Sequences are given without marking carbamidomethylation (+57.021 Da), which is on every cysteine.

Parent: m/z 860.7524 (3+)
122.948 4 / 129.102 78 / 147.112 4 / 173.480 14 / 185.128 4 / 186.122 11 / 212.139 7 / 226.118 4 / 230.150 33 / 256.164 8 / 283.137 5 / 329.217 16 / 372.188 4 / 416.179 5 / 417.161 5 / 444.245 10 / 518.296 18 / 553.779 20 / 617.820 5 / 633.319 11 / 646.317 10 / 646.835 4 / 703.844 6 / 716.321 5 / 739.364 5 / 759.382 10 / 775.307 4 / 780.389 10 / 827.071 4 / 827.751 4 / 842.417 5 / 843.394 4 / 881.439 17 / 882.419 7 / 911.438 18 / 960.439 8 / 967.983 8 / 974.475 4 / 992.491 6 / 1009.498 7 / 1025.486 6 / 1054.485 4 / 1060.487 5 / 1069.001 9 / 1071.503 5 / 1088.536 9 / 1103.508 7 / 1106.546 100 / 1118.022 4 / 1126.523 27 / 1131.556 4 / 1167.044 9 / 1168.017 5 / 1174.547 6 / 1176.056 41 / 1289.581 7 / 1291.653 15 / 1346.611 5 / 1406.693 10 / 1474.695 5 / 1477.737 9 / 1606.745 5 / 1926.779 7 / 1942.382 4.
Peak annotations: 129.102 -> y1-H2O, 147.112 -> y1, 186.122 -> int. GK, 212.139 -> b2-H2O, 226.118 -> int. PQ, 230.150 -> b2, 329.217 -> b3, 372.188 -> int. K[GG]E, 416.179 -> int. TNEA, 417.161 -> int. VDSD, 444.245 -> b4, 518.296 -> y3, 553.779 -> y8++, 617.820 -> y9++, 633.319 -> y4, 646.317 -> b6, 703.844 -> y11++, 739.364 -> y12++, 759.382 -> b7, 780.389 -> y5, 827.071 -> y21+++, 842.417 -> b8-H2O, 843.394 -> b8-NH3, 881.439 -> y6, 911.438 -> y15++, 967.983 -> y16++, 974.475 -> b9, 1009.498 -> y7, 1025.486 -> y17++, 1060.487 -> y18-NH3++, 1069.001 -> y18++, 1088.536 -> y8-H2O, 1103.508 -> b10, 1106.546 -> y8, 1118.022 -> y19-NH3++, 1126.523 -> y19++, 1167.044 -> y20-H2O++, 1174.547 -> b11, 1176.056 -> y20++, 1289.581 -> b12, 1291.653 -> y10, 1346.611 -> b13, 1406.693 -> y11, 1474.695 -> b14, 1477.737 -> y12, 1606.745 -> y13
Peptide call: TKVDSDITNEADGKPQTFDK[GG]EK, 0.99
PTMs: a diglycine remnant of ubiquitin on K20; Formula: C108H174N30O43; Error: +0.1 ppm; Intensity explained: 86%; Bond coverage: 19 of 21; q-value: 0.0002; Species: Mus musculus; Stretches of unproven order: T8-N9, K20-E21

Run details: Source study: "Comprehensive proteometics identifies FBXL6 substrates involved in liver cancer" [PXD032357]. The sample derives from Mus musculus. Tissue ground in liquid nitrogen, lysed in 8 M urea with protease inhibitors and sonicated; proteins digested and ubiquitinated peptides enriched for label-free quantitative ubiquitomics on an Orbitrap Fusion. Conditions of this sample: material: liver tissue; health: tumour-adjacent tissue. Proteolytic enzyme: trypsin. Instrument used: Orbitrap Fusion. Fragmentation used: HCD.